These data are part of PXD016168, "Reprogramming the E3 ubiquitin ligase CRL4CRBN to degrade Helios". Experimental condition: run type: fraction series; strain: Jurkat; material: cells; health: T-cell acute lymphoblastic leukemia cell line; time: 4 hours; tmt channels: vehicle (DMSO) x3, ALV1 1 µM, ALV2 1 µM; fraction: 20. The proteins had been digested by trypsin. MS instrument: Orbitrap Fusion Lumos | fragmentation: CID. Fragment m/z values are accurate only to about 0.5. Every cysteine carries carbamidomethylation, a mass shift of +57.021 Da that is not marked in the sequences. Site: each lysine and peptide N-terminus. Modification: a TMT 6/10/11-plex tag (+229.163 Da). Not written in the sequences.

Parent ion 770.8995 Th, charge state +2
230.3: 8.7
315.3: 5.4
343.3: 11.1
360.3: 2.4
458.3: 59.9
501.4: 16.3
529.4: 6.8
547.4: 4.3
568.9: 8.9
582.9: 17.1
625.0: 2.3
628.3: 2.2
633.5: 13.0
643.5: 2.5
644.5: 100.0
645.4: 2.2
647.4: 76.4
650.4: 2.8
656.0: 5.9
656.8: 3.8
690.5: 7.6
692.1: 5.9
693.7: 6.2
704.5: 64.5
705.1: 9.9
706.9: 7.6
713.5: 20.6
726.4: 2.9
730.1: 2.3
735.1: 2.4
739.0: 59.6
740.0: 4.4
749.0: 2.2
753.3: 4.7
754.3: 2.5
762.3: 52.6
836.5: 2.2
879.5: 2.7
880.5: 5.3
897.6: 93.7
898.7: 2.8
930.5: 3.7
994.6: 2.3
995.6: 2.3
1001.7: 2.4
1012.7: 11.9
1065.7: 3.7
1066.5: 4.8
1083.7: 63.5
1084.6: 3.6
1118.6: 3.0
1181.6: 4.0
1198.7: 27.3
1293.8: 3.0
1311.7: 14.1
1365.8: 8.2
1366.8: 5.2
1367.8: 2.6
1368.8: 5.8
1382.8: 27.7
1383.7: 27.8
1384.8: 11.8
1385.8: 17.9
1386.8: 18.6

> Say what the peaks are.
230.3 is y2-H2O, 315.3 is a1, 343.3 is b1, 360.3 is y3-NH3, 458.3 is b2, 501.4 is a3, 529.4 is b3, 582.9 is b6²⁺, 644.5 is b4, 645.4 is b4 isotope, 647.4 is b7²⁺, 704.5 is b8²⁺, 762.3 is precursor-H2O²⁺, 879.5 is y5-H2O, 880.5 is y5-NH3, 897.6 is y5, 898.7 is y5 isotope, 994.6 is y6-H2O, 995.6 is y6-NH3, 1001.7 is b5, 1012.7 is y6, 1065.7 is y7-H2O, 1066.5 is y7-NH3, 1083.7 is y7, 1084.6 is y7 isotope, 1181.6 is y8-NH3, 1198.7 is y8, 1293.8 is b7

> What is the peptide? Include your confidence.
LDADKYEND
Probability: 99%
Next best: none found

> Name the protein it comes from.
Acireductone dioxygenase (ADI1, Q9BV57), residues 41 to 49.